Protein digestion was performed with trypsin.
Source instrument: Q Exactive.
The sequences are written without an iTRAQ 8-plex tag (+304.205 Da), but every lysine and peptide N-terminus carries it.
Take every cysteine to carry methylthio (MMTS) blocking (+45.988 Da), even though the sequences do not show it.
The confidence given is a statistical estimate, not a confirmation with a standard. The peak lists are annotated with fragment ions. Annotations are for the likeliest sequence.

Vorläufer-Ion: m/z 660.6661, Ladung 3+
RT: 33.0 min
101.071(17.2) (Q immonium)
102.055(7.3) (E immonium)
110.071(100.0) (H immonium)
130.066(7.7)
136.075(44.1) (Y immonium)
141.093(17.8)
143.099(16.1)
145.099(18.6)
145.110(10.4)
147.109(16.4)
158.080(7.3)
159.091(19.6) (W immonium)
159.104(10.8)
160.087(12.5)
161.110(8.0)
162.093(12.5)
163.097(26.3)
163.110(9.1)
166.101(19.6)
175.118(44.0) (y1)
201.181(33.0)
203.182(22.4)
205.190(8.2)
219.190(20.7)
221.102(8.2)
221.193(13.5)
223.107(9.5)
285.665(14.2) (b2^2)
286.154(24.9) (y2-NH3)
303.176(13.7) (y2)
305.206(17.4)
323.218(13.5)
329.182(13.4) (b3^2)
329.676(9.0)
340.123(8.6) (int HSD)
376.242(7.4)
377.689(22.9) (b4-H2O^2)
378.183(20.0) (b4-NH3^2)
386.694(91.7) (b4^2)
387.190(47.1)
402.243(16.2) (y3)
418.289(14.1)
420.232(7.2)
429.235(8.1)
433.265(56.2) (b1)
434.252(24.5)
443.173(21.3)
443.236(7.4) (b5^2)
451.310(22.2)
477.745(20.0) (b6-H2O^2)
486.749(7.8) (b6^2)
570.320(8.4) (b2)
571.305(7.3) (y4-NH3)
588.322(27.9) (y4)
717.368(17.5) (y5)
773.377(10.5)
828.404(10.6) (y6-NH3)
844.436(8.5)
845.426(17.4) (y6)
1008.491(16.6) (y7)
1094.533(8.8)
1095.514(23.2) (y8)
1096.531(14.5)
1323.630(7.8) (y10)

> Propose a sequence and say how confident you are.
QHSDISYQEWVQR
Confidence in the match: 99%

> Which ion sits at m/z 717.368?
The peak at m/z 717.368 is the ion y5, which here means the last 5 residues (EWVQR), charge 1+.

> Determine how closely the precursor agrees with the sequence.
The deviation from the calculated m/z of 660.6674 is -2.0 ppm.

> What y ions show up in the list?
y1, y2, y3, y4, y5, y6, y7, y8 and y10.

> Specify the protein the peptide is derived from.
Peptidase S1 domain-containing protein (T4D_7916, A0A0V1FPG5), residues 296 to 308.